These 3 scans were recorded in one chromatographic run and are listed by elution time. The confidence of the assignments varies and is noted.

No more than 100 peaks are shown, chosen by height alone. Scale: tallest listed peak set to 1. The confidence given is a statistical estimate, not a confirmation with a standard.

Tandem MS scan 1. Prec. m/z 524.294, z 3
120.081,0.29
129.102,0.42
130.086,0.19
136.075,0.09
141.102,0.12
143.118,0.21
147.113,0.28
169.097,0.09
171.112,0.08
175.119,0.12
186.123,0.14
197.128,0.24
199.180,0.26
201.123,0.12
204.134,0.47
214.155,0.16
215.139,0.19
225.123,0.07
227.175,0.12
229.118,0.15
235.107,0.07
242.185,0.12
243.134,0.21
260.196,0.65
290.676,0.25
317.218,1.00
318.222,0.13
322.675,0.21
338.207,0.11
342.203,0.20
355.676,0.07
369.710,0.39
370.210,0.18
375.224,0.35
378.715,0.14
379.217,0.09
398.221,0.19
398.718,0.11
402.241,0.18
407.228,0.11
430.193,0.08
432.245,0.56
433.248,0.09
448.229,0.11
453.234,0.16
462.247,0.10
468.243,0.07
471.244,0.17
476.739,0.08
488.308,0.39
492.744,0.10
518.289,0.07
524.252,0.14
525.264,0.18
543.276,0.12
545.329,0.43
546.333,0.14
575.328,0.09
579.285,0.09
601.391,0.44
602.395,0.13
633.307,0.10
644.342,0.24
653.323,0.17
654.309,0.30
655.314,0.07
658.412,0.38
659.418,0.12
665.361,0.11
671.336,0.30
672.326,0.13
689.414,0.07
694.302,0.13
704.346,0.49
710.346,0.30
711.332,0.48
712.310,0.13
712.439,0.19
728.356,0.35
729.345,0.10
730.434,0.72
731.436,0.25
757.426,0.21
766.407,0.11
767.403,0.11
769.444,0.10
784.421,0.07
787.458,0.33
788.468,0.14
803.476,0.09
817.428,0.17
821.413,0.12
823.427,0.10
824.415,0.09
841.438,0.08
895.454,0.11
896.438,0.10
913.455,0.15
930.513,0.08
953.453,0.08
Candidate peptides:
- QIKDE[Carbamidomethyl]GIELIDLK, probability 0.45
- QIK[Carbamidomethyl]DEGIELIDLK, probability 0.20
- QIKD[Carbamidomethyl]EGIELIDLK, probability 0.10
- other, probability 0.25
Marked peaks (best match): 147.113 -> y1+ | 260.196 -> y2+ | 375.224 -> y3+ | 488.308 -> y4+ | 601.391 -> y5+ | 730.434 -> y6+ | 665.361 -> y11++ | 671.336 -> b5+ | 728.356 -> b6+ | 841.438 -> b7+ | 129.102 -> y1-H2O+ | 130.086 -> y1-NH3+ | 242.185 -> y2-H2O+ | 225.123 -> b2-NH3+ | 468.243 -> b4-NH3+ | 653.323 -> b5-H2O+ | 654.309 -> b5-NH3+ | 710.346 -> b6-H2O+ | 711.332 -> b6-NH3+ | 355.676 -> b6-H2O++ | 823.427 -> b7-H2O+ | 824.415 -> b7-NH3+ | 953.453 -> b8-NH3+ | 476.739 -> b8-H2O++ | 214.155 -> a2+ | 518.289 -> prec-H2O+++ | 342.203 -> internal LID | 430.193 -> internal KDE[Carbamidomethyl] | 471.244 -> internal ELID | 543.276 -> internal IKDE[Carbamidomethyl] | 602.395 -> y5+ iso1 | 655.314 -> b5-NH3+ iso1 | 731.436 -> y6+ iso1

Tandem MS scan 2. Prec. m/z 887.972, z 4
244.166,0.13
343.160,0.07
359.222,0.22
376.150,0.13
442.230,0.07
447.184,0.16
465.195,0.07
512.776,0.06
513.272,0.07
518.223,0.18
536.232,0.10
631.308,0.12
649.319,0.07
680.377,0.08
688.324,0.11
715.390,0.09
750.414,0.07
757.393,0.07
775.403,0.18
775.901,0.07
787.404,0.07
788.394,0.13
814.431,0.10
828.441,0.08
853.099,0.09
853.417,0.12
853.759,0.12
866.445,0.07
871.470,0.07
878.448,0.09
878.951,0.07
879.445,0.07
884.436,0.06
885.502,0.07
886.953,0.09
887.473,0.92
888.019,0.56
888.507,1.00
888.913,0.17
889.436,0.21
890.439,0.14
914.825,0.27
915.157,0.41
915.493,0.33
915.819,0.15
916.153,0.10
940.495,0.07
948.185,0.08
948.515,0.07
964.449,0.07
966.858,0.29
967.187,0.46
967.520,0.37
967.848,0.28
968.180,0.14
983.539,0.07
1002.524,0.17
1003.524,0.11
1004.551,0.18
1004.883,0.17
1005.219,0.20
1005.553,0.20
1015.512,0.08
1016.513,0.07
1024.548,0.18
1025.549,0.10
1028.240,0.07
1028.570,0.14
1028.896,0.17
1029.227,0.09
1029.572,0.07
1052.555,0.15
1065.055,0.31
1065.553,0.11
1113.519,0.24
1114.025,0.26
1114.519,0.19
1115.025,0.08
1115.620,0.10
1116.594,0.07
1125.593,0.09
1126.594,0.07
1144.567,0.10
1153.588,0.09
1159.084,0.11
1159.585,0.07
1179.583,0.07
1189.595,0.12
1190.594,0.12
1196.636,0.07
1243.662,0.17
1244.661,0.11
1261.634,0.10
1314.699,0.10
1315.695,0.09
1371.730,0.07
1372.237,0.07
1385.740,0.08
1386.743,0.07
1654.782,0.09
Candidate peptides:
- ETYAALGVPTGSASRAVAIM[Oxidation]KAAAGALITNTNSQPK with an M+2 precursor, probability 0.85
- other, probability 0.15
Share of listed intensity explained: 49%
Marked peaks: 244.166 -> y2+ | 788.394 -> y7+ | 1002.524 -> y9+ | 1115.620 -> y10+ | 1243.662 -> y12+ | 1314.699 -> y13+ | 1385.740 -> y14+ | 866.445 -> y17++ | 1371.730 -> y28++ | 914.825 -> y28+++ | 966.858 -> y30+++ | 1004.551 -> y31+++ | 1028.240 -> y32+++ | 465.195 -> b4+ | 536.232 -> b5+ | 649.319 -> b6+ | 442.230 -> y4-NH3+ | 376.150 -> b3-H2O+ | 447.184 -> b4-H2O+ | 518.223 -> b5-H2O+ | 631.308 -> b6-H2O+ | 688.324 -> b7-H2O+ | 787.404 -> b8-H2O+ | 884.436 -> b9-H2O+ | 871.470 -> prec-CH4SO++++ | 887.473 -> prec++++ | 343.160 -> internal PTGS | 915.157 -> y28+++ iso1 | 915.493 -> y28+++ iso2 | 967.187 -> y30+++ iso1 | 967.520 -> y30+++ iso2 | 967.848 -> y30+++ iso3 | 1003.524 -> y9+ iso1 | 1004.883 -> y31+++ iso1 | 1005.219 -> y31+++ iso2 | 1005.553 -> y31+++ iso3 | 1028.570 -> y32+++ iso1 | 1028.896 -> y32+++ iso2 | 1029.227 -> y32+++ iso3 | 1244.661 -> y12+ iso1 | 1315.695 -> y13+ iso1 | 1372.237 -> y28++ iso1 | 1386.743 -> y14+ iso1

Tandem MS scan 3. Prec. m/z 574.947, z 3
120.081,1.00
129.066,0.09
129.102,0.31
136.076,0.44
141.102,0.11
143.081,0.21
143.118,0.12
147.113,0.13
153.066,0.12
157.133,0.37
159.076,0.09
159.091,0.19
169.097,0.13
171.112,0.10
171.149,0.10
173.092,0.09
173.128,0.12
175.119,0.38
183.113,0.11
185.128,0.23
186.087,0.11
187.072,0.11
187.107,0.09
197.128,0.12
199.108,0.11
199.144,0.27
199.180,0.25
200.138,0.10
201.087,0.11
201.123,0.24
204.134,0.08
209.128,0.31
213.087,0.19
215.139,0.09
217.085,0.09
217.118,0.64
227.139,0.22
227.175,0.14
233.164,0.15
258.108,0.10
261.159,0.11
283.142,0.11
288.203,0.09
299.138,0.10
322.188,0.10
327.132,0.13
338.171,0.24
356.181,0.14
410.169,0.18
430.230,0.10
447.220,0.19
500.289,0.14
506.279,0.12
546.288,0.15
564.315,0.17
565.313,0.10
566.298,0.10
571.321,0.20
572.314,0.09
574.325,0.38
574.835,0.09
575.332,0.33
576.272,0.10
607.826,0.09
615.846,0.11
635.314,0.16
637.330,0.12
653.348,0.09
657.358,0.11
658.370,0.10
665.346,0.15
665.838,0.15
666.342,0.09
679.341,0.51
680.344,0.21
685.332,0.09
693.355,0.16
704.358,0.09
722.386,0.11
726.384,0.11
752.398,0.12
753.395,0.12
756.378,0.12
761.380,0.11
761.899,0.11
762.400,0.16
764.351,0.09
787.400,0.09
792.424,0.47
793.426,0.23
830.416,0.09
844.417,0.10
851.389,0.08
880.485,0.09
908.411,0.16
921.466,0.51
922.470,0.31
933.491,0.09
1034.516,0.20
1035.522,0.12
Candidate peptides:
- NPAALM[Oxidation]AASWFVAGDGK with an M+1 precursor, probability 0.85
- other, probability 0.15
Share of listed intensity explained: 15%
Marked peaks: 147.113 -> y1+ | 204.134 -> y2+ | 447.220 -> y5+ | 546.288 -> y6+ | 693.355 -> y7+ | 283.142 -> b3+ | 685.332 -> b7+ | 756.378 -> b8+ | 129.102 -> y1-H2O+ | 187.107 -> y2-NH3+ | 120.081 -> Imm-F | 159.091 -> Imm-W

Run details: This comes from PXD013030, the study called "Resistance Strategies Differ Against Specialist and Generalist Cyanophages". Peptides were generated by digestion with trypsin. Tandem mass spectra were obtained on Q Exactive by means of HCD fragmentation.